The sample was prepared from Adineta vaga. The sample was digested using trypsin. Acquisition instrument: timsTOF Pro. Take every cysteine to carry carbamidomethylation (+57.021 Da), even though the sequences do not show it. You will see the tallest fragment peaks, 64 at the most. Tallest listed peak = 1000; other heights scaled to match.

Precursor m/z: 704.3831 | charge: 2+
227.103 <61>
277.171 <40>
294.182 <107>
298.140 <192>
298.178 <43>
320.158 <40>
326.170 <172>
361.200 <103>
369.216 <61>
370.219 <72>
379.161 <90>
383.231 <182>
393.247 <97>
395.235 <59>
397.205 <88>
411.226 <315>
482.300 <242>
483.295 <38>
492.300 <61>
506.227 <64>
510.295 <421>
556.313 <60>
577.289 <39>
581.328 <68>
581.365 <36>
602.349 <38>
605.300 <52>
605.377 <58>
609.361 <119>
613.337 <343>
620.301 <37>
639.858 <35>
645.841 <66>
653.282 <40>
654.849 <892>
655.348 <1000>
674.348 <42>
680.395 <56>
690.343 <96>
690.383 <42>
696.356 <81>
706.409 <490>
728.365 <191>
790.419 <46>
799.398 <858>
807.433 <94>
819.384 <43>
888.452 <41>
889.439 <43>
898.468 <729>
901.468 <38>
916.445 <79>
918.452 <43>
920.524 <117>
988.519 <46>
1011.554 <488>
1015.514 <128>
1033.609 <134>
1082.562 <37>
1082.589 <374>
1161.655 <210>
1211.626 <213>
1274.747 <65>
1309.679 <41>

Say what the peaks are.
294.182 -> y2 | 393.247 -> y3 | 556.313 -> y4 | 613.337 -> y5 | 728.365 -> y6 | 799.398 -> y7 | 898.468 -> y8 | 1011.554 -> y9 | 1082.589 -> y10 | 1211.626 -> y11 | 654.849 -> y12^2 | 326.170 -> b3 | 397.205 -> b4 | 510.295 -> b5 | 609.361 -> b6 | 680.395 -> b7 | 1015.514 -> b10 | 645.841 -> y12-H2O^2 | 298.178 -> a3 | 369.216 -> a4 | 482.300 -> a5 | 581.365 -> a6 | 227.103 -> int. PE | 298.140 -> int. PEA | 411.226 -> int. PEAL | 581.328 -> int. PEALVA | 655.348 -> y12^2 13C

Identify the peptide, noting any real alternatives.
VPEALVADGYVFK [99%]

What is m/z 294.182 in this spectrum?
Peak at m/z 294.182, assigned y2: the last 2 residues (FK), charge 1+.

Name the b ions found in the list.
b3, b4, b5, b6, b7 and b10.